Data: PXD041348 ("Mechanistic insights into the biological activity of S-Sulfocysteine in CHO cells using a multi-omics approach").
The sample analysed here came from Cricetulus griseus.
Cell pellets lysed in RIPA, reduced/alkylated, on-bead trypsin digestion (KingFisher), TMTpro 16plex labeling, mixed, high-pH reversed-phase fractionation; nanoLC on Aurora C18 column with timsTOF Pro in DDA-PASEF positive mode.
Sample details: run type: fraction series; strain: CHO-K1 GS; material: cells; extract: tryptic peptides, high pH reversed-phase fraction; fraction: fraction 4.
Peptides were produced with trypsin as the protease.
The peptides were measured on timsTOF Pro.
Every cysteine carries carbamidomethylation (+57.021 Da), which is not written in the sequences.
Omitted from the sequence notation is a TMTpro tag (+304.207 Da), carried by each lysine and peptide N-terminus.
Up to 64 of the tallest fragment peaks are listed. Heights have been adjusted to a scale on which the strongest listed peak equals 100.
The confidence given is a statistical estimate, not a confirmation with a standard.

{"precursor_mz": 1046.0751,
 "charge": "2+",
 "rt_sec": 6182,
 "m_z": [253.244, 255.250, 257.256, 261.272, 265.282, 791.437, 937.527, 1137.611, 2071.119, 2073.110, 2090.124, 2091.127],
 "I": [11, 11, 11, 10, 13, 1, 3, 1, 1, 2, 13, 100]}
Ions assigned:
937.527: y6
791.437: b4
1137.611: b7-NH3
2091.127: prec
Peptide candidates:
1. NCLVYSIPTNSSK | weak, 60%
Precursor neutral mass: 2090.136 Da